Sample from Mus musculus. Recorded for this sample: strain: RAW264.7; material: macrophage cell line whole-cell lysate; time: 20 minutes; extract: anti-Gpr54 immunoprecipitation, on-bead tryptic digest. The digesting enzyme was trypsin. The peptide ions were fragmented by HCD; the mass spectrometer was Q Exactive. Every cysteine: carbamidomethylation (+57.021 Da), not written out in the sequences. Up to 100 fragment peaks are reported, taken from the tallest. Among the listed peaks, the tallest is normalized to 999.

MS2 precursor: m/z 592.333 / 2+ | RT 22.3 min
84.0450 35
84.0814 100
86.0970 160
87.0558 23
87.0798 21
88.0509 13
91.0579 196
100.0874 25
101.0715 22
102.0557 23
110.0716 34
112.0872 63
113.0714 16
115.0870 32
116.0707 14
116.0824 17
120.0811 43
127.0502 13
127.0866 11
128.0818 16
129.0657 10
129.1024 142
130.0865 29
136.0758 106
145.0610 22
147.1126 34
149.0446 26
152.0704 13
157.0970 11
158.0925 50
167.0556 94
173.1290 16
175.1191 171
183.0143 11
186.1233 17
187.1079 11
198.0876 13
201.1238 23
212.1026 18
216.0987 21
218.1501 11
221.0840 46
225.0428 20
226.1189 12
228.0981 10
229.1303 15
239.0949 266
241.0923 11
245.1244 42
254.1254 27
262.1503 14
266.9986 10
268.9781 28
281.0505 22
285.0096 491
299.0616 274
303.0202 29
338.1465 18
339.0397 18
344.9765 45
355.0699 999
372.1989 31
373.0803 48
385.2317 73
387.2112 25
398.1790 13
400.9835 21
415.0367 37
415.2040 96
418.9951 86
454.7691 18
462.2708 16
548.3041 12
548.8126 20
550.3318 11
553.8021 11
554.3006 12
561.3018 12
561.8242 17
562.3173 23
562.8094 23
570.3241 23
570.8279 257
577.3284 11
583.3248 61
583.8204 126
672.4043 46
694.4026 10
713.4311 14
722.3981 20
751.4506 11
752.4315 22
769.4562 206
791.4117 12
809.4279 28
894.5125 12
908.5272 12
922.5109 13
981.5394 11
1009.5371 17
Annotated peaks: 175.1191 y1, 262.1503 y2, 462.2708 y4, 672.4043 y6, 769.4562 y7, 385.2317 y7++, 145.0610 b1, 415.2040 b3, 722.3981 b6, 809.4279 b7, 922.5109 b8, 1009.5371 b9, 158.0925 y1-NH3, 245.1244 y2-NH3, 751.4506 y7-H2O, 752.4315 y7-NH3, 908.5272 y8-NH3, 454.7691 y8-NH3++, 241.0923 b2-H2O, 398.1790 b3-NH3, 791.4117 b7-H2O, 387.2112 a3, 694.4026 a6, 894.5125 a8, 583.3248 parent-H2O++, 583.8204 parent-NH3++, 86.0970 imm(L/I), 87.0558 imm(N), 112.0872 imm(R-NH3)
Candidate: [+43.0058]-TNRPPLSLSR (fair)